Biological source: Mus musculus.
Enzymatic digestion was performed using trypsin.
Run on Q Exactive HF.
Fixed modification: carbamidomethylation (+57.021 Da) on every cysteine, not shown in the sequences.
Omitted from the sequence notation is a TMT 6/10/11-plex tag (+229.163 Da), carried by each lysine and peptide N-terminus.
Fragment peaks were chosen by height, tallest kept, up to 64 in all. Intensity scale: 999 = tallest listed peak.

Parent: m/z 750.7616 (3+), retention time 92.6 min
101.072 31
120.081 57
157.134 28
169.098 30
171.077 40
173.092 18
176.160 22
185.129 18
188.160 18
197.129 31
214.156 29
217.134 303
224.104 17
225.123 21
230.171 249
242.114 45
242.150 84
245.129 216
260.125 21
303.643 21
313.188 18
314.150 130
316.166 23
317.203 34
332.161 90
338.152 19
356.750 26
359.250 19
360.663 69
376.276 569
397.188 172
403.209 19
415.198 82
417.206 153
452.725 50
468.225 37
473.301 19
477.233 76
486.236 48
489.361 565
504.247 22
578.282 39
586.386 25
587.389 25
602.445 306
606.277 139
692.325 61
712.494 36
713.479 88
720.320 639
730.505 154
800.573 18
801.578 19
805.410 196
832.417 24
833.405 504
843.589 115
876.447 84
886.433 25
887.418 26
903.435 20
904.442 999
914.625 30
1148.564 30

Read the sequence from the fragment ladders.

Precursor m/z 750.7616 at 3+ works out to 2249.263 Da neutral mass.

Starting from water plus a proton (19.018), the y series reads from the C-terminus:
y1 376.276: +357.258 = K(+229.16)
y2 489.361: +113.085 = L/I
y3 602.445: +113.084 = L/I
y4 730.505: +128.060 = Q
y5 843.589: +113.084 = L/I
y6 914.625: +71.036 = A
From the end of the y ladder to the whole peptide (MH+): 1335.65 = a gap (residues unknown)

b series, N-terminal end first, starting from the mass of a proton (1.007):
b1 317.203: +316.196 = S with the terminal +229.16
b2 477.233: +160.030 = C(+57.02)
b3 606.277: +129.044 = E
b4 720.320: +114.043 = N
b5 833.405: +113.085 = L/I
b6 904.442: +71.037 = A
b8 1148.564: +244.122 = a gap consistent with F + P, or L/I + M

Given the precursor mass, the b ion at 1148.564 and the y ion at 914.625 break bonds that are 188.09 apart: a gap consistent with S + T

These singly charged ions give only part of the sequence: SCENLA<244.122><188.09>ALQLLK. I and L are not distinguished.

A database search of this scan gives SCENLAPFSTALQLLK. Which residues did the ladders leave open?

- PF: calculated 244.121, observed 244.122
- ST: calculated 188.080, observed 188.09
The peptide's calculated mass is 2249.250 Da.

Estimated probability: 0.99
Fragment assignments:
101.072	imm(Q)
120.081	imm(F)
157.134	LA-CO internal
169.098	AP internal
173.092	TA internal
185.129	LA internal
214.156	LQ-CO internal
217.134	PF-CO internal
230.171	intact tag
242.114	STA-H2O internal
242.150	LQ internal
245.129	PF internal
260.125	STA internal
313.188	ALQ internal
314.150	PFS-H2O internal
316.166	APF internal
317.203	b1
332.161	PFS internal
359.250	y1-NH3
376.276	y1
477.233	b2
489.361	y2
504.247	PFSTA internal
578.282	a3
602.445	y3
606.277	b3
692.325	a4
712.494	y4-H2O
713.479	y4-NH3
720.320	b4
730.505	y4
805.410	a5
833.405	b5
843.589	y5
876.447	a6
886.433	b6-H2O
887.418	b6-NH3
904.442	b6
914.625	y6
1148.564	b8